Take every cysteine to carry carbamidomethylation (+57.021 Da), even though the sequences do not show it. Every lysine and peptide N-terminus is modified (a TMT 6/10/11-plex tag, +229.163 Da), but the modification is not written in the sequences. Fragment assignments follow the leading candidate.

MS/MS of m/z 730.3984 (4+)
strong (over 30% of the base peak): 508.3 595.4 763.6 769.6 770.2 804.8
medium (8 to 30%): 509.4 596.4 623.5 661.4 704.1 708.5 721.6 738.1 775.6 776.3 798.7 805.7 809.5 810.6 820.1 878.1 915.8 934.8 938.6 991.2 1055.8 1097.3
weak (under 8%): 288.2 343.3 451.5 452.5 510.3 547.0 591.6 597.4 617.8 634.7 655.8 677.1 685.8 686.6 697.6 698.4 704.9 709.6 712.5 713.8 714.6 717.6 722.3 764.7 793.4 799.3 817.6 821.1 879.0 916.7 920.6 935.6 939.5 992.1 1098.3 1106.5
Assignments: 288.2 y2, 451.5 y3, 508.3 y4, 595.4 y5, 708.5 y6, 809.5 y7, 938.6 y8, 697.6 y12²⁺, 775.6 y14²⁺, 763.6 b13²⁺, 820.1 b14²⁺, 934.8 b16²⁺, 991.2 b17²⁺, 1055.8 b18²⁺, 738.1 y13-H2O²⁺, 1097.3 b19-H2O²⁺, 509.4 y4+i, 596.4 y5+i, 810.6 y7+i, 939.5 y8+i
Peptide: AVILTHSETSTGVINDLETISGYIR (near certain, 99%)
PTMs: only the fixed ones
Molecular formula: C125[13C]4H213N32[15N]O43
Error: +1.6 ppm
Share of listed intensity explained: 45%
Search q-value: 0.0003
From protein: Serine--glyoxylate transaminase (Synpcc7942_0191, Q31RU6)
Location: 134-158
Species: Synechococcus elongatus
Precursor neutral mass: 2917.564 Da
Order not fixed by the main ion series: A1-T11, G12-V13, N15-D16, I24-R25

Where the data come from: Source organism: Synechococcus elongatus PCC 7942 = FACHB-805. Pellet and supernatant proteins chloroform-methanol extracted, trypsin digested, TMT labelled and fractionated; nano C18 Reprosil column, 180 min ACN gradient, Orbitrap Fusion Lumos DDA top20 HCD. The sample: strain: PCC 7942; time: dawn; extract: insoluble pellet fraction. Digest: trypsin. Spectra from Orbitrap Fusion Lumos, fragmentation method CID. The fragment scans are low resolution (about ±0.5 m/z).